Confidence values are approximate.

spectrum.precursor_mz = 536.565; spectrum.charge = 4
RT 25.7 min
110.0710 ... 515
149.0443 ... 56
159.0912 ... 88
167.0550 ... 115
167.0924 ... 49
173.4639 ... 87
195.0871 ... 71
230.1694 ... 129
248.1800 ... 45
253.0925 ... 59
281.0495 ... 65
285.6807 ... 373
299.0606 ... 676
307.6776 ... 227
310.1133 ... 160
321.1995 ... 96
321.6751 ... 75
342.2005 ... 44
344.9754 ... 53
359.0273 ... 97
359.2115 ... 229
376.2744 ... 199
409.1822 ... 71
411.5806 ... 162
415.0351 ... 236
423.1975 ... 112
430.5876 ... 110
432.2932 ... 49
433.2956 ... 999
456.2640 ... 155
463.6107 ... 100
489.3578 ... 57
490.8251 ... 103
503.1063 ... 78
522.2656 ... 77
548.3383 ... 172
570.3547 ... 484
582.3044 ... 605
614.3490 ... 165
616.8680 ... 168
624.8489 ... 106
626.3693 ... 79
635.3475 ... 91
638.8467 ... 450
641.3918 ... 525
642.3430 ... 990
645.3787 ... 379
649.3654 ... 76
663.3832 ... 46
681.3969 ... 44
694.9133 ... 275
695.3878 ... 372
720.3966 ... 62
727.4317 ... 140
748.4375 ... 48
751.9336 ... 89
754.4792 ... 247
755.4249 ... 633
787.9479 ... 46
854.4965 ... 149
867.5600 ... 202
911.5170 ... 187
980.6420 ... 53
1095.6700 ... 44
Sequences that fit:
#1 [TMT6plex]-EPWIVGHN[Deamidated]ILIAHGK[TMT6plex], firm
Matched intensity: 80%
Cleavages seen: 14 of 14
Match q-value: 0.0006
From protein: beta-glucosidase (CTHT_0070390, G0SHK8)
Protein positions: 199-213
Fragment assignments: {"y1": 376.2744, "y2": 433.2956, "y3": 570.3547, "y3++": 285.6807, "y4": 641.3918, "y4++": 321.1995, "y5": 754.4792, "y6": 867.5600, "y7": 980.6420, "y7++": 490.8251, "y8": 1095.6700, "y8++": 548.3383, "y9++": 616.8680, "y9+++": 411.5806, "y10++": 645.3787, "y10+++": 430.5876, "y11++": 694.9133, "y11+++": 463.6107, "b1": 359.2115, "b2": 456.2640, "b3": 642.3430, "b4": 755.4249, "b5": 854.4965, "b6": 911.5170, "b8++": 582.3044, "b9++": 638.8467, "b10++": 695.3878, "b11++": 751.9336, "a3": 614.3490, "a4": 727.4317, "internal GH-CO": 167.0924, "internal GH": 195.0871, "internal HN[Deamidated]": 253.0925, "internal GHN[Deamidated]": 310.1133, "internal N[Deamidated]IL": 342.2005, "internal VGHN[Deamidated]": 409.1822, "internal GHN[Deamidated]I": 423.1975, "immonium H": 110.0710, "immonium W": 159.0912, "whole tag": 230.1694}

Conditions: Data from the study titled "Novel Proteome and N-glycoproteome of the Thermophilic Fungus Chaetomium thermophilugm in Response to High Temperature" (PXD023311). Source organism: Thermochaetoides thermophila. Sample conditions: strain: CGMCC 3.17990; material: mycelium; medium: CCM medium; time: 3 days growth; temperature: 30, 50 and 55 °C mixed in one TMT set; fraction: 10. Cleavage enzyme: trypsin. Setup: Q Exactive Plus, HCD.